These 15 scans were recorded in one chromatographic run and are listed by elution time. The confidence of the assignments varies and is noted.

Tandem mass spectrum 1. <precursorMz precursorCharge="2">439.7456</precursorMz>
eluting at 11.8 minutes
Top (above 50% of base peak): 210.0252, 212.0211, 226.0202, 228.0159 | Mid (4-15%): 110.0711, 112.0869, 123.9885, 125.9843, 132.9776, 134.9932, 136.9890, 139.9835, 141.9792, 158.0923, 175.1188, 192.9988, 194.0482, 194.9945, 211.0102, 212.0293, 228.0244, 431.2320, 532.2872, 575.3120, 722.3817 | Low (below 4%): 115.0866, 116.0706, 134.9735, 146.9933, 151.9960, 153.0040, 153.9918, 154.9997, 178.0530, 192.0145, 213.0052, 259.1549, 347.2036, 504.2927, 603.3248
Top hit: RFVEATR
Assignment confidence: 75%
Measured neutral mass: 877.477 Da
Assignments: 175.12 -> y1, 431.23 -> parent-NH3²⁺, 722.38 -> y6, 532.29 -> b4, 112.09 -> Imm-R-NH3, 158.09 -> y1-NH3, 575.31 -> y5, 603.32 -> b5, 347.20 -> y3, 504.29 -> a4

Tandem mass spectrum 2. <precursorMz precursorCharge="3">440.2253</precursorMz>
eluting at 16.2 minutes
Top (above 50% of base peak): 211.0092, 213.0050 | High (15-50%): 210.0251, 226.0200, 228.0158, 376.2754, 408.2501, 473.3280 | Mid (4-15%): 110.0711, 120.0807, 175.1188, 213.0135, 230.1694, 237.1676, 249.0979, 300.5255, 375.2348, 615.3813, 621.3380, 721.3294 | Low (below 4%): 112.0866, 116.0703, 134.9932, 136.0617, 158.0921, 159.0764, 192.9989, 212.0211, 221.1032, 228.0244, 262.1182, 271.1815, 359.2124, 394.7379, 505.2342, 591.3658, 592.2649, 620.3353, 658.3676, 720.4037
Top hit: MNQQGADTPK[TMT6plex]
Assignment confidence: 25%
Measured neutral mass: 1317.654 Da
Assignments: 473.33 -> y2, 376.28 -> y1, 237.17 -> y2²⁺, 230.17 -> intact tag

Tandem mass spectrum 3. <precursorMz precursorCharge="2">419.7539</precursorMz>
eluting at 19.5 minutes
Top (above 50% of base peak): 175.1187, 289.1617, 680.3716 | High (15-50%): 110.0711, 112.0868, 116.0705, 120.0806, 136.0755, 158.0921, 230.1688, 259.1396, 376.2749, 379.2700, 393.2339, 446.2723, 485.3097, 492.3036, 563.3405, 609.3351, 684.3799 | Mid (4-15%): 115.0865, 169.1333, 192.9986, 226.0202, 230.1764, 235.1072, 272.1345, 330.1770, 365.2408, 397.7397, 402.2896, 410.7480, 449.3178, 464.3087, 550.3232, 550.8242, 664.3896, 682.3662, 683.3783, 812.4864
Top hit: no reliable match
Measured neutral mass: 837.493 Da

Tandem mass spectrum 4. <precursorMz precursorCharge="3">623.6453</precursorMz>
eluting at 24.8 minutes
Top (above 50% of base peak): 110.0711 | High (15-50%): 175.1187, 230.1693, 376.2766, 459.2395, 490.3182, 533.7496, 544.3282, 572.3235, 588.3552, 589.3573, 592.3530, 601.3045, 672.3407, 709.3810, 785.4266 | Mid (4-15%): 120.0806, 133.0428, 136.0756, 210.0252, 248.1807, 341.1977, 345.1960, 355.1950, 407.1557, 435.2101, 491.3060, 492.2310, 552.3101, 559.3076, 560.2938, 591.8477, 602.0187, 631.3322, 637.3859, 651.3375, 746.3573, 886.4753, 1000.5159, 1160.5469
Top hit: [TMT6plex]-N[Deamidated]NIHC[Carbamidomethyl]NTIAPNAGSR
Assignment confidence: 95%
Monoisotopic mass: 1867.9162 Da | Precursor error: -1.1 ppm | Protein match: Peroxisomal multifunctional enzyme type 2 (Hsd17b4, P51660) | Protein's organism: Mus musculus | Measured neutral mass: 1867.914 Da | Residues whose order the peaks leave open: P10-S14
Assignments: 110.07 -> Imm-H, 572.32 -> b3, 601.30 -> y6, 230.17 -> intact tag, 672.34 -> y7, 459.24 -> b2, 533.75 -> b7-H2O²⁺, 544.33 -> a3, 709.38 -> b4, 175.12 -> y1, 785.43 -> y8, 133.04 -> Imm-C(cam), 435.21 -> b5²⁺, 355.20 -> b4²⁺, 492.23 -> b6²⁺, 1000.52 -> y10, 345.20 -> b1, 1160.55 -> y11, 886.48 -> y9

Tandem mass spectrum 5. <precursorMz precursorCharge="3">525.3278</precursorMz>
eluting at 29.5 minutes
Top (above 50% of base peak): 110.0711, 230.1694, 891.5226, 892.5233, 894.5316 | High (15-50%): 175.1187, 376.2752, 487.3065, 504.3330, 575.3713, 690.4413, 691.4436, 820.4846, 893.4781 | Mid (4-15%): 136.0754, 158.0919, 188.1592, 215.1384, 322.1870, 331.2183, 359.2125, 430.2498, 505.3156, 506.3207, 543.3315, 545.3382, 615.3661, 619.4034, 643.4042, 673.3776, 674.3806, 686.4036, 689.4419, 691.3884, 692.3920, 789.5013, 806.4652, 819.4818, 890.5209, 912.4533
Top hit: K[TMT6plex]EQAVTLAQK[TMT6plex]
Assignment confidence: 95%
Monoisotopic mass: 1572.9605 Da | Precursor error: +0.7 ppm | Protein match: Succinate--CoA ligase [ADP-forming] subunit beta, mitochondrial (Sucla2, Q9Z2I9) | Protein's organism: Mus musculus | Measured neutral mass: 1572.962 Da | Residues whose order the peaks leave open: K1-E2, T6-L7
Assignments: 230.17 -> intact tag, 376.28 -> y1, 504.33 -> y2, 487.31 -> b2, 575.37 -> y3, 686.40 -> b4, 615.37 -> b3, 789.50 -> y5

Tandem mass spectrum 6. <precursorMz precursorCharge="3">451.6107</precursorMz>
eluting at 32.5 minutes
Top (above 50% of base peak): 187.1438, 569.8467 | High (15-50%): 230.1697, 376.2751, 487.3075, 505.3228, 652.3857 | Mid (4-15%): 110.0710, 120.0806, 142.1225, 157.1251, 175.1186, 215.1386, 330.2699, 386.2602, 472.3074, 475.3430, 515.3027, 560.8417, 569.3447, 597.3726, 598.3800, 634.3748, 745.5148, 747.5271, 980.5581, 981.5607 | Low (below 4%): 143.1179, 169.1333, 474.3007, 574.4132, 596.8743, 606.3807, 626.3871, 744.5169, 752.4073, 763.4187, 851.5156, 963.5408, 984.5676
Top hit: TIEK[TMT6plex]FEK[TMT6plex]
Assignment confidence: 99%
Monoisotopic mass: 1351.8117 Da | Precursor error: -1.1 ppm | Measured neutral mass: 1351.810 Da | Residues whose order the peaks leave open: E3-K4
Assignments: 187.14 -> a2, 569.85 -> y5²⁺, 505.32 -> y2, 230.17 -> intact tag, 487.31 -> y2-H2O, 376.28 -> y1, 652.39 -> y3, 120.08 -> Imm-F, 215.14 -> b2, 560.84 -> y5-H2O²⁺, 634.37 -> y3-H2O, 763.42 -> int. EK[TMT6plex]FE, 626.39 -> y6²⁺

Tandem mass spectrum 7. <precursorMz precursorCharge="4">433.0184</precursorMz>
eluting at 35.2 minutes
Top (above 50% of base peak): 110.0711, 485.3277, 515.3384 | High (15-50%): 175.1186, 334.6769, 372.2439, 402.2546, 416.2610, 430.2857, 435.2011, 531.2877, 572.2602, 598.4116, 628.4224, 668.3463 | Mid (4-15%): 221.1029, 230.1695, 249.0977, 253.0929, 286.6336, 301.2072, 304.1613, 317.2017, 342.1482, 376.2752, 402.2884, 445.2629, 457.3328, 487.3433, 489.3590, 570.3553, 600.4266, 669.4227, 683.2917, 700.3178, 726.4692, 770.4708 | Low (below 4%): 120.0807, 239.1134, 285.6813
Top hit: [TMT6plex]-SLPPVVHTVHGK[TMT6plex]
Assignment confidence: 99%
Monoisotopic mass: 1728.0452 Da | Precursor error: -0.4 ppm | Protein match: Liver carboxylesterase 1 (Ces1, Q8VCC2) | Protein's organism: Mus musculus | Measured neutral mass: 1728.044 Da | Cleavage: one end was not made by the enzyme | Residues whose order the peaks leave open: P3-H7, H10-G11
Assignments: 110.07 -> Imm-H, 430.29 -> b2, 570.36 -> y3, 376.28 -> y1, 317.20 -> b1, 230.17 -> intact tag, 770.47 -> y5, 669.42 -> y4, 402.29 -> a2, 445.26 -> y6-H2O²⁺, 285.68 -> y3²⁺

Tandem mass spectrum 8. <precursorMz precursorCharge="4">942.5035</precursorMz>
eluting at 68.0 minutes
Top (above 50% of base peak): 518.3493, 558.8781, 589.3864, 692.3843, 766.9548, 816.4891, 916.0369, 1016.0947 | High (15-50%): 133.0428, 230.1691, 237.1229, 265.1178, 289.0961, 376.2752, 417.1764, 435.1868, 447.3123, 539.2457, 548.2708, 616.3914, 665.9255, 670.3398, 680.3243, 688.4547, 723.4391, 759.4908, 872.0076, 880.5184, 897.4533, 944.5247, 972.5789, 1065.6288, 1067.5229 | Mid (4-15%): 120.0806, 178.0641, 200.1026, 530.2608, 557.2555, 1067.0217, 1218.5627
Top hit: TYSTINPTDGSVIC[Carbamidomethyl]QVSLAQVSDVDK[TMT6plex]AVAAAK[TMT6plex]
Assignment confidence: 99%
Monoisotopic mass: 3765.9865 Da | Precursor error: -0.4 ppm | Protein match: Cytosolic 10-formyltetrahydrofolate dehydrogenase (Aldh1l1, Q8R0Y6) | Protein's organism: Mus musculus | Measured neutral mass: 3765.985 Da | Residues whose order the peaks leave open: T1-Y2, S3-N6, P7-Q15
Assignments: 766.95 -> y11²⁺, 916.04 -> y14²⁺, 589.39 -> y4, 1016.09 -> y16²⁺, 558.88 -> y7²⁺, 816.49 -> y12²⁺, 518.35 -> y3, 880.52 -> y13²⁺, 230.17 -> intact tag, 447.31 -> y2, 376.28 -> y1, 665.93 -> y9²⁺, 289.10 -> int. C[Carbamidomethyl]Q, 237.12 -> a2, 265.12 -> b2, 435.19 -> b4-H2O, 688.45 -> y5, 872.01 -> y13-NH3²⁺, 972.58 -> y15²⁺, 723.44 -> y10²⁺, 759.49 -> y6, 133.04 -> Imm-C(cam), 680.32 -> b6, 548.27 -> b5-H2O, 1065.63 -> y17²⁺, 616.39 -> y8²⁺, 200.10 -> int. AQ, 557.26 -> int. PTDGSV, 1218.56 -> b12-H2O

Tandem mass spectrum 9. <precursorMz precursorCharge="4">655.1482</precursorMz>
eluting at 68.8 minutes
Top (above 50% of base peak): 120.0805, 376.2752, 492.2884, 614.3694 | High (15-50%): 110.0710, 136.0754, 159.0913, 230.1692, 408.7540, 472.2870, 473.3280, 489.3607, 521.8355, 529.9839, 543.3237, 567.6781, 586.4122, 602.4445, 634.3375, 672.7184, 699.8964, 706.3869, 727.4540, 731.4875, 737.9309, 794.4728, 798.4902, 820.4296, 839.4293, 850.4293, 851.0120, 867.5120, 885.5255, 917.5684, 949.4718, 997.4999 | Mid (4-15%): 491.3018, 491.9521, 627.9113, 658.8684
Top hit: [TMT6plex]-K[TMT6plex]NN[Deamidated]GK[TMT6plex]EDLIWEILK[TMT6plex]
Assignment confidence: 90%
Competing matches: [TMT6plex]-K[TMT6plex]N[Deamidated]NGK[TMT6plex]EDLIWEILK[TMT6plex], probability 10%
Too few site-determining ions to place the modification firmly.
Monoisotopic mass: 2616.5662 Da | Precursor error: -1.0 ppm | Protein match: Serotransferrin (Tf, Q921I1) | Protein's organism: Mus musculus | Measured neutral mass: 2616.564 Da | Residues whose order the peaks leave open: K1-N3, G4-D7
Assignments for the leading candidate: 492.29 -> b7³⁺, 376.28 -> y1, 489.36 -> y2, 529.98 -> b8³⁺, 230.17 -> intact tag, 567.68 -> b9³⁺, 159.09 -> Imm-W, 737.93 -> b7²⁺, 851.01 -> b9²⁺, 731.49 -> y4, 602.44 -> y3, 794.47 -> b8²⁺, 672.72 -> b11³⁺, 917.57 -> y5, 798.49 -> b3-H2O, 408.75 -> b3²⁺

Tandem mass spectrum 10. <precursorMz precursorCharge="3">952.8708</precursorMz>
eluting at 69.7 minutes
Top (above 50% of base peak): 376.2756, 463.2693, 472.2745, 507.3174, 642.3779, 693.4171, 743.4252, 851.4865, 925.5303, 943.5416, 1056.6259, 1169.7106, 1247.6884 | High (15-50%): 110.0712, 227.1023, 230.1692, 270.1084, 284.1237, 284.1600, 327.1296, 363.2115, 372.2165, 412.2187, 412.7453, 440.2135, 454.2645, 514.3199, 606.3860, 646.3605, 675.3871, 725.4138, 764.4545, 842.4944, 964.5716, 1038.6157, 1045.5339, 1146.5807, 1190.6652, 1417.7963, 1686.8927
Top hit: no reliable match
Measured neutral mass: 2855.591 Da

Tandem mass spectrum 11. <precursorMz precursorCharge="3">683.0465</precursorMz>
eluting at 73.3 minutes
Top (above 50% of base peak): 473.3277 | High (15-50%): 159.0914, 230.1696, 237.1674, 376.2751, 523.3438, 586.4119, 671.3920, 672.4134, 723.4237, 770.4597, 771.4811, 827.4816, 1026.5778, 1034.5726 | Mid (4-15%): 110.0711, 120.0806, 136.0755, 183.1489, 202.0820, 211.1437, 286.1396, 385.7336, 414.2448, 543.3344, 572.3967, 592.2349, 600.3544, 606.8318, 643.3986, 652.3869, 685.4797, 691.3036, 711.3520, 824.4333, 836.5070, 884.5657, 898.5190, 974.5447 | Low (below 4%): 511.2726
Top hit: NSDQFVTSVLDGVVLPK[TMT6plex]
Assignment confidence: 90%
Monoisotopic mass: 2046.1200 Da | Precursor error: -1.1 ppm | Protein match: Carboxylesterase 1F (Ces1f, Q91WU0) | Protein's organism: Mus musculus | Measured neutral mass: 2046.118 Da | Residues whose order the peaks leave open: N1-S2, D3-F5, T7-V13
Assignments: 473.33 -> y2, 376.28 -> y1, 230.17 -> intact tag, 586.41 -> y3, 237.17 -> y2²⁺, 685.48 -> y4, 120.08 -> Imm-F, 592.23 -> b5, 691.30 -> b6, 202.08 -> b2, 286.14 -> int. LDG

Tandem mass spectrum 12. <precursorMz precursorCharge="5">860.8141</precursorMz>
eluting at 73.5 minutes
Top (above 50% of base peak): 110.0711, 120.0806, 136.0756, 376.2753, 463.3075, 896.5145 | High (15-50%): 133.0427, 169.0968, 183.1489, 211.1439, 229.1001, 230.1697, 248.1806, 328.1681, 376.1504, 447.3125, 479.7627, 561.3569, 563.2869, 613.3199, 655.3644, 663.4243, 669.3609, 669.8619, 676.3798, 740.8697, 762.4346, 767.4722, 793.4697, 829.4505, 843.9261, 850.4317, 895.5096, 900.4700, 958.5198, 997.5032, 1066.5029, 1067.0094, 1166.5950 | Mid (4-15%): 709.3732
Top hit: [TMT6plex]-AFITHSGSHGIYEGIC[Carbamidomethyl]N[Deamidated]GVPMVMMPLFGDQM[Oxidation]DNAK[TMT6plex]
Assignment confidence: 90%
Monoisotopic mass: 4299.0337 Da | Precursor error: +0.1 ppm | Measured neutral mass: 4299.034 Da | Residues whose order the peaks leave open: A1-I3, T4-I11, Y12-G14, C16-M24, P25-G28, D29-M31, D32-N33
Assignments: 120.08 -> Imm-F, 376.28 -> y1, 110.07 -> Imm-H, 136.08 -> Imm-Y, 230.17 -> intact tag, 843.93 -> b14²⁺, 669.86 -> b11²⁺+i, 669.36 -> b11²⁺, 328.17 -> int. VPM, 447.31 -> y2, 676.38 -> y4, 561.36 -> b3, 133.04 -> Imm-C(cam), 740.87 -> y11²⁺, 1066.50 -> y7, 900.47 -> b15²⁺

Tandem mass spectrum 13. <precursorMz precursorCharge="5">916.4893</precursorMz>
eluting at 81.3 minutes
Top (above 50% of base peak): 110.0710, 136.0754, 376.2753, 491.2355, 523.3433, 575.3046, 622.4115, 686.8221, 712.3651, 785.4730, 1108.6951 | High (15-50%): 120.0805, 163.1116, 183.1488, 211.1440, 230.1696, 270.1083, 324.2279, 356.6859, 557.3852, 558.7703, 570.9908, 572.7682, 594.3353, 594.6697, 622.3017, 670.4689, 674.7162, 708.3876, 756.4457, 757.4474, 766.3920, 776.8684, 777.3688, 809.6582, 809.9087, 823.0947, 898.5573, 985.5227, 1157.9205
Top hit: [TMT6plex]-VMDHPGN[Deamidated]YVEPTIVTGLAHDAPIVHQETFAPILYVFK[TMT6plex]
Assignment confidence: 85%
Monoisotopic mass: 4577.4074 Da | Precursor error: +0.6 ppm | Protein match: Alpha-aminoadipic semialdehyde dehydrogenase (Aldh7a1, Q9DBF1) | Protein's organism: Mus musculus | Measured neutral mass: 4577.410 Da | Residues whose order the peaks leave open: V1-D3, P5-N7, P11-A30, P31-I32
Assignments: 712.37 -> b4, 523.34 -> y2, 1108.70 -> y7, 785.47 -> y4, 376.28 -> y1, 110.07 -> Imm-H, 686.82 -> b10²⁺, 622.41 -> y3, 575.30 -> b3, 491.24 -> b7²⁺, 136.08 -> Imm-Y, 622.30 -> b9²⁺, 898.56 -> y5, 120.08 -> Imm-F, 572.77 -> b8²⁺, 230.17 -> intact tag, 183.15 -> int. PI-CO, 777.37 -> b12-H2O²⁺+i, 356.69 -> b4²⁺, 776.87 -> b12-H2O²⁺, 211.14 -> int. PI, 324.23 -> int. PIL, 270.11 -> int. PGN[Deamidated]

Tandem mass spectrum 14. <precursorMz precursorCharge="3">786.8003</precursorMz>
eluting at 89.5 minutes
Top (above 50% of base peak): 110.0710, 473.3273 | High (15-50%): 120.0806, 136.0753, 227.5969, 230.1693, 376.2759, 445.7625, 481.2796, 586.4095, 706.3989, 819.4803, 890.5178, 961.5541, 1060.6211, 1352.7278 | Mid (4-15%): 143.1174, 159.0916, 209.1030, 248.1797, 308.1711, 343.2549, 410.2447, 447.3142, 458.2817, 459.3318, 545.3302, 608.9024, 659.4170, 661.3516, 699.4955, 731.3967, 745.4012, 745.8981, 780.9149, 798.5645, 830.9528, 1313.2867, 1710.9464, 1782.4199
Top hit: [TMT6plex]-LDTFLAAVYEHAVILPK[TMT6plex]
Assignment confidence: 99%
Monoisotopic mass: 2357.3764 Da | Precursor error: +1.1 ppm | Protein match: Pantetheinase (Vnn1, Q9Z0K8) | Protein's organism: Mus musculus | Measured neutral mass: 2357.379 Da | Cleavage: one end was not made by the enzyme | Residues whose order the peaks leave open: T3-F4, Y9-E10
Assignments: 473.33 -> y2, 110.07 -> Imm-H, 376.28 -> y1, 961.55 -> b7, 230.17 -> intact tag, 1060.62 -> b8, 136.08 -> Imm-Y, 706.40 -> b4, 586.41 -> y3, 890.52 -> b6, 120.08 -> Imm-F, 1352.73 -> b10, 819.48 -> b5, 745.90 -> b11²⁺+i, 798.56 -> y5, 780.91 -> b12²⁺, 745.40 -> b11²⁺, 699.50 -> y4, 209.10 -> int. HA, 458.28 -> b2, 308.17 -> int. HAV, 343.25 -> b1

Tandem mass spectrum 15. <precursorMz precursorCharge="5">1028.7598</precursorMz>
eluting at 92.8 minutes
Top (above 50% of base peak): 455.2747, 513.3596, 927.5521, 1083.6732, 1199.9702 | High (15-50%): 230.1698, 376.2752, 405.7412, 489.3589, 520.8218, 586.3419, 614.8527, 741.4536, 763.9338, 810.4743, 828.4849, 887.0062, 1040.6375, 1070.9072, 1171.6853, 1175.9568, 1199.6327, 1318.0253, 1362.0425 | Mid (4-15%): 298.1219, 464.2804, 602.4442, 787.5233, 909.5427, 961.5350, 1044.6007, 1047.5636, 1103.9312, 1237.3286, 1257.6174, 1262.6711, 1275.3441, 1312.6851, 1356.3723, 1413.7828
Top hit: [TMT6plex]-LGIPMSVLM[Oxidation]GANIASEVAEEK[TMT6plex]FC[Carbamidomethyl]ETTIGC[Carbamidomethyl]K[TMT6plex]DPAQGQLLK[TMT6plex] via the M+1 peak
Assignment confidence: 90%
Competing matches: [TMT6plex]-LGIPMSVLMGANIASEVAEEK[TMT6plex]FC[Carbamidomethyl]ETTIGC[Carbamidomethyl]K[TMT6plex]DP[Oxidation]AQGQLLK[TMT6plex] via the M+1 peak, probability 5%
Too few site-determining ions to place the modification firmly.
Monoisotopic mass: 5137.7347 Da | Protein match: Glycerol-3-phosphate dehydrogenase [NAD(+)], cytoplasmic (Gpd1, P13707) | Protein's organism: Mus musculus | Measured neutral mass: 5138.763 Da (M+1 peak) | Residues whose order the peaks leave open: L1-I3, P4-M5, G10-A11, S15-E16, A18-K21, F22-E24, T25-I27, G28-D31, P32-Q34, G35-Q36
Assignments for the leading candidate: 1199.97 -> y26³⁺+i, 927.55 -> b7, 513.36 -> b3, 1083.67 -> y8, 1175.96 -> y25³⁺, 828.48 -> b6, 1040.64 -> b8, 1199.63 -> y26³⁺, 810.47 -> b6-H2O, 887.01 -> y12²⁺, 1318.03 -> y30³⁺, 1070.91 -> y22³⁺, 489.36 -> y2, 376.28 -> y1, 741.45 -> b5, 230.17 -> intact tag, 787.52 -> y5, 1103.93 -> y23³⁺, 1275.34 -> y28³⁺, 1237.33 -> y27³⁺, 602.44 -> y3, 1262.67 -> y18²⁺, 1044.60 -> y15²⁺, 909.54 -> b7-H2O

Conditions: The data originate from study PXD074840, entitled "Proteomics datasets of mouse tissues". Taxonomy: Mus musculus. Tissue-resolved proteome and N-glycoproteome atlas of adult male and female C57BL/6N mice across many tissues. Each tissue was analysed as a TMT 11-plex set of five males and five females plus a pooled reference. Proteins were subjected to digestion with trypsin. Spectra from Orbitrap Exploris 240, fragmentation method HCD.